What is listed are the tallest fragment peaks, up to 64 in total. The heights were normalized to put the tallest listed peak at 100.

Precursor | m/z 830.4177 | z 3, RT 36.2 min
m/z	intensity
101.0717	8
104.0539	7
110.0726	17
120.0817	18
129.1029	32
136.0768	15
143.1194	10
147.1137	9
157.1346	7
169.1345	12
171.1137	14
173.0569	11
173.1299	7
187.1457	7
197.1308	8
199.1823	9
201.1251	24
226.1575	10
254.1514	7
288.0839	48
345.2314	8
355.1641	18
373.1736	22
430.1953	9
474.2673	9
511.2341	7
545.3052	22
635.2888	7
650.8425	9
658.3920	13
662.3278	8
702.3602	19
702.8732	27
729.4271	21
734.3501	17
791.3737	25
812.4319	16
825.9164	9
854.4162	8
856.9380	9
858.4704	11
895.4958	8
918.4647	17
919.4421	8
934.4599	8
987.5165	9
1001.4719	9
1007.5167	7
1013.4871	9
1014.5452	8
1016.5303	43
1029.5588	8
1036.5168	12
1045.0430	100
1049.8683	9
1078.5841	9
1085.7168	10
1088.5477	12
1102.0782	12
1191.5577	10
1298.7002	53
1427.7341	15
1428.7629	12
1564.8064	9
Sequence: GDDIGPVAEAHEPLTEEALAELGR [99%]
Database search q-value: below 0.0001
Order taken from the database: G1-D2, P6-V7, A8-A10, P13-L14, L22-R24
Matched peaks: 110.07 = immonium H | 143.12 = IG-CO internal | 169.13 = PV-CO internal | 171.11 = IG internal | 173.06 = b2 | 197.13 = PV internal | 254.15 = GPV internal | 288.08 = b3 | 345.23 = y3 | 474.27 = y4 | 545.31 = y5 | 658.39 = y6 | 729.43 = y7 | 858.47 = y8 | 918.46 = y17(2+) | 987.52 = y9 | 1007.52 = y19-H2O(2+) | 1016.53 = y19(2+) | 1036.52 = y20-NH3(2+) | 1045.04 = y20(2+) | 1088.55 = y10 | 1298.70 = y12 | 1427.73 = y13 | 1564.81 = y14

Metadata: Experimental condition: material: cells; genotype: wild type; treatment: electron donor: methanol; dose: 20 mM; medium: sulfate basal medium with cobalt and vitamin B12; time: mid-exponential phase. Proteolytic enzyme: trypsin. Fragmentation was carried out by HCD, with Orbitrap Exploris 480 as the instrument.